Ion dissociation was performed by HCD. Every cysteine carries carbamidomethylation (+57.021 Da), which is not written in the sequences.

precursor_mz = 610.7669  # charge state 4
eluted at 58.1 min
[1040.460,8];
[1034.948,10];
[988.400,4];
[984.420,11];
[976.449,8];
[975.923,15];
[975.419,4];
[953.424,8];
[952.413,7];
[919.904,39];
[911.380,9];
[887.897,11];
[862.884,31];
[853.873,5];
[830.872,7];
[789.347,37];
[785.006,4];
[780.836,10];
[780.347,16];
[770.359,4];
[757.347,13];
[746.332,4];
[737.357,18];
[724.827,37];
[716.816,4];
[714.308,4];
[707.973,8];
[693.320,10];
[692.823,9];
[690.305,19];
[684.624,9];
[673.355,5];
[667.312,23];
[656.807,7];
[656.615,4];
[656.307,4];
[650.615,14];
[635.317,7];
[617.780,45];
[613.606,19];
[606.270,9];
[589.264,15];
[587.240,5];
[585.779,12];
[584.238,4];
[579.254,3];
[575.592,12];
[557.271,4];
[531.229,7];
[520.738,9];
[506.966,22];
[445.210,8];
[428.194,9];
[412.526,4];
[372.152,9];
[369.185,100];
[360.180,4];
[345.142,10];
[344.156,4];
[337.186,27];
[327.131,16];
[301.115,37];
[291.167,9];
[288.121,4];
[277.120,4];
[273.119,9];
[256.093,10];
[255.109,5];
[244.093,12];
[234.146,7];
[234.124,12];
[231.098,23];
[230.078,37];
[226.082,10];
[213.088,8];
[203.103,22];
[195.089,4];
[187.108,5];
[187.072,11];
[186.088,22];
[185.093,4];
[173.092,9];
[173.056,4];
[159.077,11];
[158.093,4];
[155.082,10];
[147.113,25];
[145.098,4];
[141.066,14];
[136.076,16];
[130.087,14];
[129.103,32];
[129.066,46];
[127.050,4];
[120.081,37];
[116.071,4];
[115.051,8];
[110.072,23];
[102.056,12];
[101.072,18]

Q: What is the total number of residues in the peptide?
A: The peptide has 23 residues.

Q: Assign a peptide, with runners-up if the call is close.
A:
1) AGGDATENFEDVGHSTDAREM(ox)SK 99%

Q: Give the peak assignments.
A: 147.113 -> y1+, 234.146 -> y2+, 737.357 -> y6+, 369.185 -> y6++, 953.424 -> y8+, 1040.460 -> y9+, 520.738 -> y9++, 589.264 -> y10++, 617.780 -> y11++, 667.312 -> y12++, 445.210 -> y12+++, 724.827 -> y13++, 789.347 -> y14++, 862.884 -> y15++, 575.592 -> y15+++, 919.904 -> y16++, 613.606 -> y16+++, 984.420 -> y17++, 656.615 -> y17+++, 1034.948 -> y18++, 690.305 -> y18+++, 129.066 -> b2+, 186.088 -> b3+, 301.115 -> b4+, 372.152 -> b5+, 129.103 -> y1-H2O+, 130.087 -> y1-NH3+, 337.186 -> y6-CH4SO++, 360.180 -> y6-H2O++, 557.271 -> y10-CH4SO++, 585.779 -> y11-CH4SO++, 635.317 -> y12-CH4SO++, 692.823 -> y13-CH4SO++, 757.347 -> y14-CH4SO++, 780.347 -> y14-H2O++, 780.836 -> y14-NH3++, 853.873 -> y15-H2O++, 911.380 -> y16-NH3++, 975.419 -> y17-H2O++, 975.923 -> y17-NH3++, 584.238 -> b7-H2O+, 101.072 -> a2+, 158.093 -> a3+, 273.119 -> a4+, 344.156 -> a5+, 606.270 -> prec-H2O++++, 115.051 -> int GG, 145.098 -> int AT-CO, 155.082 -> int AT-H2O, 159.077 -> int DA-CO, 173.056 -> int GD, 173.092 -> int AT, 187.072 -> int DA, 195.089 -> int GH, 203.103 -> int TE-CO, 213.088 -> int TE-H2O, 226.082 -> int EN-H2O, 230.078 -> int GGD, 231.098 -> int TE, 244.093 -> int EN, 277.120 -> int FE, 288.121 -> int DAT, 327.131 -> int TEN-H2O, 345.142 -> int TEN, 102.056 -> immonium E, 110.072 -> immonium H, 120.081 -> immonium F, 693.320 -> y13-CH4SO++ 13C

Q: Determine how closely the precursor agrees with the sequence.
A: Theory gives m/z 610.7634; the error is then +5.7 ppm.